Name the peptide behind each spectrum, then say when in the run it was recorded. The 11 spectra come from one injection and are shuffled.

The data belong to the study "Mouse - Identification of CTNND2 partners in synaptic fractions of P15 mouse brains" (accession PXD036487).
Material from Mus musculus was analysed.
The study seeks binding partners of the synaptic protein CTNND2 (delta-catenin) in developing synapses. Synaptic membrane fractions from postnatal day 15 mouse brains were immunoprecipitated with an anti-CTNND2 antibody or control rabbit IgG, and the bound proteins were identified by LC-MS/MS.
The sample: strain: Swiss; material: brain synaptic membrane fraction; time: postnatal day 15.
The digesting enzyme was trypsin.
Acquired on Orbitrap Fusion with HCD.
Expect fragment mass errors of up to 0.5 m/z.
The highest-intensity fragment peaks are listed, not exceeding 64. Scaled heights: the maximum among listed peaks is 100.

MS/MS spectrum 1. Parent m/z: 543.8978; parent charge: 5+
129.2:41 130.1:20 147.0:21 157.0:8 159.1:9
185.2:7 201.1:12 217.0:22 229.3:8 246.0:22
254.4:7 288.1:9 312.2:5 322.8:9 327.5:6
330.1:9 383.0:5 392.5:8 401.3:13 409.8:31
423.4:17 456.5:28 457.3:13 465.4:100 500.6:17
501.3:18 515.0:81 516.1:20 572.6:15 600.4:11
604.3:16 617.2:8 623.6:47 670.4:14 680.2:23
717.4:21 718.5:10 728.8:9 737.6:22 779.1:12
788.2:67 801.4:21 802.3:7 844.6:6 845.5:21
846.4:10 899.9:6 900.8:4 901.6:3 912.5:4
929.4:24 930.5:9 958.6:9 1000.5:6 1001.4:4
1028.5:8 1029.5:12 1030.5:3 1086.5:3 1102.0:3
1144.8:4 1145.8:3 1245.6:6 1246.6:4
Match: KTAHSFEQVLTDITDAIKLDSGVVK
Est. probability: 0.99
Fragment matches: {"147.0": "y1", "604.3": "y6", "717.4": "y7", "845.5": "y8", "423.4": "y8++", "958.6": "y9", "1029.5": "y10", "1144.8": "y11", "1245.6": "y12", "623.6": "y12++", "680.2": "y13++", "737.6": "y14++", "788.2": "y15++", "844.6": "y16++", "801.4": "b7", "401.3": "b7++", "929.4": "b8", "465.4": "b8++", "1028.5": "b9", "515.0": "b9++", "129.2": "y1-H2O", "779.1": "y15-H2O++", "912.5": "b8-NH3", "670.4": "b12-H2O++", "718.5": "y7 iso1", "802.3": "b7 iso1", "846.4": "y8 iso1", "930.5": "b8 iso1", "1030.5": "y10 iso1", "1145.8": "y11 iso1", "1246.6": "y12 iso1"}
Eluted at 90.1 min

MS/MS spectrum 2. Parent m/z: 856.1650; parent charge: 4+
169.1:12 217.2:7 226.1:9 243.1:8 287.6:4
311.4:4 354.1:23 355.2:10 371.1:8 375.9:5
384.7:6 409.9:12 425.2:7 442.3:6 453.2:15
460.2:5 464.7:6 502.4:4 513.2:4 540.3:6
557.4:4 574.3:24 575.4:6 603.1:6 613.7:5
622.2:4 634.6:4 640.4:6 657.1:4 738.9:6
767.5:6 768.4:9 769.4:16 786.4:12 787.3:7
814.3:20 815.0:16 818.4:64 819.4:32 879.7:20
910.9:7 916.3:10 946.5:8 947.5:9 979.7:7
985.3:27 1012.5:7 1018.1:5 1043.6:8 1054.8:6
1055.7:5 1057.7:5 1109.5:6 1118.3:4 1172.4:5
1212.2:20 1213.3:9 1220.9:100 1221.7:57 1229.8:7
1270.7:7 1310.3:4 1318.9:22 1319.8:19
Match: QNQVSTQPVPQEPSRKDYETYQPFPNSTR
Est. probability: 0.99
Fragment matches: {"574.3": "y5", "818.4": "y7", "409.9": "y7++", "946.5": "y8", "1109.5": "y9", "1043.6": "y17++", "1172.4": "y19++", "1220.9": "y20++", "814.3": "y20+++", "1318.9": "y22++", "879.7": "y22+++", "243.1": "b2", "371.1": "b3", "786.4": "b7", "460.2": "y4-NH3", "916.3": "y23-H2O+++", "226.1": "b2-NH3", "354.1": "b3-NH3", "453.2": "b4-NH3", "640.4": "b6-H2O", "768.4": "b7-H2O", "769.4": "b7-NH3", "575.4": "y5 iso1", "787.3": "b7 iso1", "819.4": "y7 iso1"}
Eluted at 45.2 min

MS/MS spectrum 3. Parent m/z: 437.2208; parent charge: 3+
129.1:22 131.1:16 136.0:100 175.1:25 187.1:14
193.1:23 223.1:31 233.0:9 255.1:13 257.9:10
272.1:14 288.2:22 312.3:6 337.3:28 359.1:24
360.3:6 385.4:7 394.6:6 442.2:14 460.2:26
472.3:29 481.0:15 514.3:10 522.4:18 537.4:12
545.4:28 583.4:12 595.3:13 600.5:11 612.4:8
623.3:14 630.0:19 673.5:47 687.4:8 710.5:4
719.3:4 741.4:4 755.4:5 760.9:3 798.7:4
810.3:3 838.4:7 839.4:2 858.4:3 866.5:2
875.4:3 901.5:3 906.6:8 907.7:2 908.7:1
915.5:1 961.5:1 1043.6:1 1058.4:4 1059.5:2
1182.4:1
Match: RDSTYSQLSPR
Est. probability: 0.98
Fragment matches: {"175.1": "y1", "472.3": "y4", "687.4": "y6", "460.2": "b4", "623.3": "b5", "312.3": "b5++", "838.4": "b7", "442.2": "b4-H2O", "129.1": "a1", "255.1": "b2-NH3 or y2-NH3", "272.1": "y2 or b2", "359.1": "y3 or b3", "136.0": "imm(Y)", "839.4": "b7 iso1"}
Eluted at 17.5 min

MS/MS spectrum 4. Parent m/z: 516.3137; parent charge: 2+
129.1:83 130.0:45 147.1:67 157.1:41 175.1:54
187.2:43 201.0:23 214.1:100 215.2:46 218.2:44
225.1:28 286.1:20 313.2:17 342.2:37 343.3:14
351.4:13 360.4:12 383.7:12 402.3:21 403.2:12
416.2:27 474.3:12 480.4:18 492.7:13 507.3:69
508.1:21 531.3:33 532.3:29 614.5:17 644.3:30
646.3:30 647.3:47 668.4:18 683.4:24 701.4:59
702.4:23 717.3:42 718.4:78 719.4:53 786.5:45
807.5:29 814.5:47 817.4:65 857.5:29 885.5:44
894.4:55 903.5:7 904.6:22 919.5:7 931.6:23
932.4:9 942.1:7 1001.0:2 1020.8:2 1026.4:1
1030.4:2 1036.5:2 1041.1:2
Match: RGLSSLSLAK
Est. probability: 0.99
Fragment matches: {"147.1": "y1", "218.2": "y2", "531.3": "y5", "214.1": "b2", "614.5": "b6", "701.4": "b7", "351.4": "b7++", "814.5": "b8", "885.5": "b9", "201.0": "y2-NH3", "313.2": "y3-H2O", "683.4": "b7-H2O", "129.1": "a1", "857.5": "y9-H2O or a9", "507.3": "prec-H2O++", "702.4": "b7 iso1"}
Eluted at 24.6 min

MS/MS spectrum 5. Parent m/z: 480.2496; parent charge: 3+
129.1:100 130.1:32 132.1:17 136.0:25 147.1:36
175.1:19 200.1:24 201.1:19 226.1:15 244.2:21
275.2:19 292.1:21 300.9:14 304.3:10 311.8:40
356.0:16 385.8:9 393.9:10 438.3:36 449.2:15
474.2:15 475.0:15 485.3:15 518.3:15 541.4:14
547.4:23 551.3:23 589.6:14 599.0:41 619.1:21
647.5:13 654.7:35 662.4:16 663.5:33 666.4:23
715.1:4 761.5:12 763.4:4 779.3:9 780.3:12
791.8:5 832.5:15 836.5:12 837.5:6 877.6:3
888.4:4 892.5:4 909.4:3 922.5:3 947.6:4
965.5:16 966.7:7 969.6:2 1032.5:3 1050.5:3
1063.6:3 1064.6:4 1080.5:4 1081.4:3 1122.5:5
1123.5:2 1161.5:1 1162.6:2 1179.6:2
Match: NQCKEGLDIYKK
Est. probability: 0.99
Fragment matches: {"147.1": "y1", "275.2": "y2", "438.3": "y3", "551.3": "y4", "666.4": "y5", "779.3": "y6", "836.5": "y7", "965.5": "y8", "547.4": "y9++", "599.0": "y10++", "474.2": "b4", "888.4": "b8", "129.1": "y1-H2O", "761.5": "y6-H2O", "947.6": "y8-H2O", "226.1": "b2-NH3", "136.0": "imm(Y)", "837.5": "y7 iso1", "966.7": "y8 iso1"}
Eluted at 14.8 min

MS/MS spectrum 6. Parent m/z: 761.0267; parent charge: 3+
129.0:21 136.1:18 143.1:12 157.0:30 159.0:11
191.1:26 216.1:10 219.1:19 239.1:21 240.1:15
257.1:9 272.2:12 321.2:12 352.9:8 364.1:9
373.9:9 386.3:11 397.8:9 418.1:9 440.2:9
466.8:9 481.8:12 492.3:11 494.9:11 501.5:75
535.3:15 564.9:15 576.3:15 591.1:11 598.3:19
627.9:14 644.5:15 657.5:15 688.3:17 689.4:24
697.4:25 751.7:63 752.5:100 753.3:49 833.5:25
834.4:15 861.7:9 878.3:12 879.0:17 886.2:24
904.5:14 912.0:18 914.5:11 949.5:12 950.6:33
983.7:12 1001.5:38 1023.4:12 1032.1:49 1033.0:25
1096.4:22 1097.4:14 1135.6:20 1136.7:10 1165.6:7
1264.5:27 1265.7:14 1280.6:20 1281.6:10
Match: SMYENRPMSPSPASGLSKGER
Est. probability: 0.99
Fragment matches: {"576.3": "y5", "689.4": "y6", "373.9": "y7++", "833.5": "y8", "904.5": "y9", "1001.5": "y10", "501.5": "y10++", "886.2": "y17++", "950.6": "y18++", "1032.1": "y19++", "219.1": "b2", "878.3": "b7", "1096.4": "b9", "1280.6": "b11", "157.0": "y1-H2O", "364.1": "b3-H2O", "191.1": "a2", "1165.6": "a10", "136.1": "imm(Y)", "834.4": "y8 iso1", "1281.6": "b11 iso1"}
Eluted at 27.2 min

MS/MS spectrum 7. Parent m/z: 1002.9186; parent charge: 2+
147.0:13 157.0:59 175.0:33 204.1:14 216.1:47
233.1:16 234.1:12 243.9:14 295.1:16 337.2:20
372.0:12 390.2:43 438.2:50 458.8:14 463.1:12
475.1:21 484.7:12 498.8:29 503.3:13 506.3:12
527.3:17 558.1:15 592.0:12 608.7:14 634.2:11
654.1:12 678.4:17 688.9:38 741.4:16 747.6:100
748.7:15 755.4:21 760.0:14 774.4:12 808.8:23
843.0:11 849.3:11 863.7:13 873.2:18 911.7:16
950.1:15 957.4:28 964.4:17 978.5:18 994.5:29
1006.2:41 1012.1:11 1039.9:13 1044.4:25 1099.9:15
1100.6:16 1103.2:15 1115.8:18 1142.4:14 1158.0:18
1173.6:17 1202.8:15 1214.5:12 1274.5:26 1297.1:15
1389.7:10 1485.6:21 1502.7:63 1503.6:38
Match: SSSQLGGNTESSESSETCSK
Est. probability: 0.99
Fragment matches: {"337.2": "y3", "438.2": "y4", "741.4": "y7", "957.4": "y9", "1044.4": "y10", "1173.6": "y11", "1274.5": "y12", "1502.7": "y15", "175.0": "b2", "390.2": "b4", "503.3": "b5", "1485.6": "y15-NH3", "157.0": "b2-H2O", "147.0": "a2 or y1", "1503.6": "y15 iso1"}
Eluted at 16.5 min

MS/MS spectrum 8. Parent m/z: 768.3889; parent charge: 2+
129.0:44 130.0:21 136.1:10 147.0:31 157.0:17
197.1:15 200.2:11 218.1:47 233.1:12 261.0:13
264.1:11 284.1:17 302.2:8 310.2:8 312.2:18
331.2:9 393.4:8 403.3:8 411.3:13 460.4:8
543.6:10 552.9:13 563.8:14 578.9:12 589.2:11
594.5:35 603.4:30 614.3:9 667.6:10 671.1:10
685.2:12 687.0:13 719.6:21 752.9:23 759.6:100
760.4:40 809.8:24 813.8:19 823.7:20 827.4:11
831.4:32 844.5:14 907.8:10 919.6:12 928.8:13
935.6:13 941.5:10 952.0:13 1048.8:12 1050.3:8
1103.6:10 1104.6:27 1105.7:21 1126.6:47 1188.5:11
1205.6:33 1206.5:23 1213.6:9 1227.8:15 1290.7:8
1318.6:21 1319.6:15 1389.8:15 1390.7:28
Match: QYQERLEEEIAK
Est. probability: 0.99
Fragment matches: {"147.0": "y1", "218.1": "y2", "331.2": "y3", "460.4": "y4", "589.2": "y5", "831.4": "y7", "1205.6": "b9", "603.4": "b9++", "1318.6": "b10", "129.0": "y1-H2O", "200.2": "y2-H2O", "1188.5": "b9-NH3", "264.1": "a2", "1389.8": "b11 or y11-H2O", "759.6": "prec-H2O++", "136.1": "imm(Y)", "1206.5": "b9 iso1", "1319.6": "b10 iso1"}
Eluted at 33.7 min

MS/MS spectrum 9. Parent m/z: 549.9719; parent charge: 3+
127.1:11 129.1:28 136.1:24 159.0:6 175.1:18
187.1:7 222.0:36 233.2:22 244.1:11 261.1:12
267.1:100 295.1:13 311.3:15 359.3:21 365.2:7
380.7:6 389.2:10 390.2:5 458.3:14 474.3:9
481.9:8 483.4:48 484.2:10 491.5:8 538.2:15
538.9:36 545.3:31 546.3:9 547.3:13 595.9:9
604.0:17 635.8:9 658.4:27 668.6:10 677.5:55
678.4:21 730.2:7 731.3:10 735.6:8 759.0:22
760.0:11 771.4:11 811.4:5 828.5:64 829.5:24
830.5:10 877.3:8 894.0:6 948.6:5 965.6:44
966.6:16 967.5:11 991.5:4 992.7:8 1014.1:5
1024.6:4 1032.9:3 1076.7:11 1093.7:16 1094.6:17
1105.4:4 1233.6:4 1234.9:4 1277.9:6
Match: MYFIQHGLLSVLAR
Est. probability: 0.99
Fragment matches: {"175.1": "y1", "458.3": "y4", "545.3": "y5", "658.4": "y6", "771.4": "y7", "828.5": "y8", "965.6": "y9", "483.4": "y9++", "1093.7": "y10", "547.3": "y10++", "365.2": "y10+++", "604.0": "y11++", "677.5": "y12++", "759.0": "y13++", "295.1": "b2", "877.3": "b7", "595.9": "b10++", "811.4": "y8-NH3", "948.6": "y9-NH3", "474.3": "y9-H2O++", "668.6": "y12-H2O++", "267.1": "a2", "538.2": "b4-NH3 or y10-H2O++", "136.1": "imm(Y)", "546.3": "y5 iso1", "829.5": "y8 iso1", "966.6": "y9 iso1"}
Eluted at 79.8 min

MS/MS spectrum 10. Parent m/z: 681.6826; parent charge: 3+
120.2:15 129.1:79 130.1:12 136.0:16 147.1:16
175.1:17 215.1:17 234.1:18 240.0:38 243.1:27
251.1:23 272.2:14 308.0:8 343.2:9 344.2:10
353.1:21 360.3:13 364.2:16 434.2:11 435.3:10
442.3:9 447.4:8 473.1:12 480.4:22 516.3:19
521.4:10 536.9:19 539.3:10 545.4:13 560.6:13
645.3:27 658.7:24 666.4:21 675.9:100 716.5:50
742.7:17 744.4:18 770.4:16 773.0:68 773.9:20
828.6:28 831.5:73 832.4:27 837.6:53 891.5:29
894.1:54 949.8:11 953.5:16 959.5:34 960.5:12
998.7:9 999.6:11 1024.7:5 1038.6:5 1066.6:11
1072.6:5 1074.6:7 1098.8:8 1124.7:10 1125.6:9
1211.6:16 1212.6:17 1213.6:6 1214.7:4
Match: QQLELDDELKSVENQVR
Est. probability: 0.99
Fragment matches: {"175.1": "y1", "516.3": "y4", "645.3": "y5", "744.4": "y6", "831.5": "y7", "959.5": "y8", "480.4": "y8++", "1072.6": "y9", "536.9": "y9++", "658.7": "y11++", "716.5": "y12++", "773.0": "y13++", "837.6": "y14++", "894.1": "y15++", "1212.6": "b10", "828.6": "y14-H2O++", "240.0": "b2-NH3", "675.9": "prec-H2O+++", "832.4": "y7 iso1", "960.5": "y8 iso1", "1213.6": "b10 iso1"}
Eluted at 68.1 min

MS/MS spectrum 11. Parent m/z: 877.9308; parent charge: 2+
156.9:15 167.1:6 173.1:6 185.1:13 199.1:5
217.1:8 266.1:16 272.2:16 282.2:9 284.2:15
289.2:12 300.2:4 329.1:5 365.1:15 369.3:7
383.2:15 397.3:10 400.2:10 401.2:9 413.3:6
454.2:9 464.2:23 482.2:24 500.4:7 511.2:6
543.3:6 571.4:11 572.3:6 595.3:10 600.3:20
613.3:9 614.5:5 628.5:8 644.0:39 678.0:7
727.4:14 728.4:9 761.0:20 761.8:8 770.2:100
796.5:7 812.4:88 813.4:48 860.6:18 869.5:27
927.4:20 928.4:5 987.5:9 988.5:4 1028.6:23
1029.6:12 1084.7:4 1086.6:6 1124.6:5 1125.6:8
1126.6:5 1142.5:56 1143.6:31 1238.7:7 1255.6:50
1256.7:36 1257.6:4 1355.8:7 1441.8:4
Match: ESPSVLNTDPDAEKPR
Est. probability: 0.99
Fragment matches: {"272.2": "y2", "400.2": "y3", "600.3": "y5", "812.4": "y7", "927.4": "y8", "464.2": "y8++", "1028.6": "y9", "1142.5": "y10", "1255.6": "y11", "628.5": "y11++", "678.0": "y12++", "1441.8": "y13", "770.2": "y14++", "217.1": "b2", "401.2": "b4", "500.4": "b5", "613.3": "b6", "727.4": "b7", "511.2": "y4-H2O", "1124.6": "y10-H2O", "1125.6": "y10-NH3", "1238.7": "y11-NH3", "761.0": "y14-H2O++", "199.1": "b2-H2O", "482.2": "b5-H2O", "595.3": "b6-H2O", "383.2": "y3-NH3 or b4-H2O", "728.4": "b7 iso1", "813.4": "y7 iso1", "928.4": "y8 iso1", "1029.6": "y9 iso1", "1126.6": "y10-NH3 iso1", "1143.6": "y10 iso1", "1256.7": "y11 iso1"}
Eluted at 30.8 min